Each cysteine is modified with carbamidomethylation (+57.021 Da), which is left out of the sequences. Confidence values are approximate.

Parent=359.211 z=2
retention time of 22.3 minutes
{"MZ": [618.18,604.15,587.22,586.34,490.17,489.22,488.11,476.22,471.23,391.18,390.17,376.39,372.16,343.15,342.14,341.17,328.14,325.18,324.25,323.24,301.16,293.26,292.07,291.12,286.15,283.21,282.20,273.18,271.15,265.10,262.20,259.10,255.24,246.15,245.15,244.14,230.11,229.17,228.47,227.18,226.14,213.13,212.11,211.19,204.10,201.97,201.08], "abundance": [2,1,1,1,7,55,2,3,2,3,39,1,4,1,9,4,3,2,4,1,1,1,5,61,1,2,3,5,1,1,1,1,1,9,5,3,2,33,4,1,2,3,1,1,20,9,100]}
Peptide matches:
1. DLVVSGK (95%)
Chemical formula: C31H56N8O11; Calculated monoisotopic mass: 716.4069 Da; Share of listed intensity explained: 79%; Bond coverage: 4 of 6; Protein match: Putative efflux system component YknX (yknX, O31710); Species: Bacillus subtilis; Residues the ladder does not order: D1-L2, G6-K7
Ions assigned: 204.10 = y2 +GK, 291.12 = y3 +S, 390.17 = y4 +V, 489.22 = y5 +V, 245.15 = y5^2, 229.17 = b2 +DL, 328.14 = b3 +V, 273.18 = y3-H2O, 372.16 = y4-H2O, 201.08 = a2, 391.18 = y4 isotope, 490.17 = y5 isotope

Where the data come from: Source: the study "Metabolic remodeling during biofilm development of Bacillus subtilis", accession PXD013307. The sample was prepared from Bacillus subtilis subsp. subtilis NCIB 3610 = ATCC 6051 = DSM 10. The sample: strain: NCIB 3610; material: pellicle biofilm cells; time: 28 h. The protease used was trypsin. Fragmentation mode: HCD. Low-resolution MS/MS; allow 0.5 m/z on fragment masses.